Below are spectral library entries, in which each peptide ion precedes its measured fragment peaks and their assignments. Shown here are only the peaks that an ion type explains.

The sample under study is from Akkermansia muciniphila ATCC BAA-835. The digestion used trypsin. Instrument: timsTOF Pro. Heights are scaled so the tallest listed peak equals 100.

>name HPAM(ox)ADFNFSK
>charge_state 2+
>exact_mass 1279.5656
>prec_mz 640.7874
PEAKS
(234.147 1)[y2]  (235.122 3)[b2]  (381.218 2)[y3]  (621.241 3)[b6-H2O]
(649.262 1)[internal PAM(ox)ADF]  (828.387 4)[y7]  (882.355 3)[b8-H2O]  (900.360 5)[b8]
(975.427 2)[y8]  (1046.450 10)[y9]  (1143.510 28)[y10]  (1280.568 100)[precursor]
Certainty: almost certain

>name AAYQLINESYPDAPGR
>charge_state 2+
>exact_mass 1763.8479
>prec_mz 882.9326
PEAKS
(292.127 8)[internal YQ]  (329.191 23)[y3]  (400.228 7)[y4]  (434.201 17)[b4]
(519.291 5)[a5]  (547.287 42)[b5]  (612.307 100)[y6]  (632.370 9)[a6]
(660.369 36)[b6]  (774.409 5)[b7]  (775.374 17)[y7]  (862.397 24)[y8]
(903.449 15)[b8]  (972.471 8)[b9-H2O]  (990.489 7)[b9]  (991.447 11)[y9]
(1105.488 26)[y10]  (1136.524 6)[b10-NH3]  (1218.573 4)[y11]  (1219.577 5)[y11 13C]
(1331.659 7)[y12]  (1459.711 8)[y13]  (1622.768 12)[y14]  (1764.845 80)[precursor]
Certainty: almost certain

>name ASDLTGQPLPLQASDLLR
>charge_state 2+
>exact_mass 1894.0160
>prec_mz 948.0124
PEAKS
(256.094 2)[b3-H2O]  (359.192 3)[a4]  (387.187 6)[b4]  (401.284 3)[y3]
(460.238 3)[a5]  (470.224 7)[b5-H2O]  (488.232 17)[b5]  (516.305 3)[y4]
(527.239 3)[b6-H2O]  (545.256 8)[b6]  (603.341 9)[y5]  (611.862 5)[y11²⁺]
(645.317 7)[a7]  (655.296 16)[b7-H2O]  (673.312 55)[b7]  (674.380 11)[y6]
(675.882 7)[y12²⁺]  (770.365 3)[b8]  (802.443 3)[y7]  (811.467 3)[y15²⁺]
(855.450 3)[a9]  (865.435 5)[b9-H2O]  (883.449 11)[b9]  (1012.569 20)[y9]
(1222.717 9)[y11]  (1350.761 12)[y12]  (1407.785 5)[y13]  (1508.838 7)[y14]
(1736.953 2)[y16]  (1895.020 100)[precursor]
Certainty: almost certain

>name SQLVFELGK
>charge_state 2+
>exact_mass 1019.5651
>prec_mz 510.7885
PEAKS
(216.099 20)[b2]  (247.141 4)[internal VF]  (277.117 4)[internal FE]  (312.152 5)[b3-NH3]
(317.217 21)[y3]  (329.180 21)[b3]  (360.229 3)[internal LVF]  (376.186 18)[internal VFE]
(390.198 8)[internal FEL]  (411.221 4)[b4-NH3]  (428.248 11)[b4]  (446.260 18)[y4]
(447.219 2)[internal FELG]  (489.271 14)[internal LVFE]  (501.783 4)[precursor-H2O²⁺]  (502.278 8)[precursor-NH3²⁺]
(557.300 5)[b5-H2O]  (593.327 76)[y5]  (692.395 86)[y6]  (805.479 100)[y7]
(915.529 7)[y8-H2O]  (916.514 10)[y8-NH3]  (1020.572 3)[precursor]
Certainty: almost certain

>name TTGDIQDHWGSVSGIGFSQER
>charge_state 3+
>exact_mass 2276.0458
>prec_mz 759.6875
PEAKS
(375.156 3)[b4]  (432.221 4)[y3]  (488.232 3)[b5]  (519.252 14)[y4]
(599.754 3)[b11²⁺]  (640.791 3)[b12-NH3²⁺]  (692.809 7)[b13²⁺]  (712.812 4)[b14-NH3²⁺]
(723.351 4)[y6]  (754.014 13)[precursor-NH3³⁺]  (777.872 6)[b15²⁺]  (806.368 4)[b16²⁺]
(836.427 6)[y7]  (879.904 3)[b17²⁺]  (893.441 8)[y8]  (951.955 3)[y17²⁺]
(980.480 12)[y9]  (1441.637 15)[b14]  (2074.946 29)[y19]  (2175.992 5)[y20]
(2277.043 100)[precursor]
Certainty: almost certain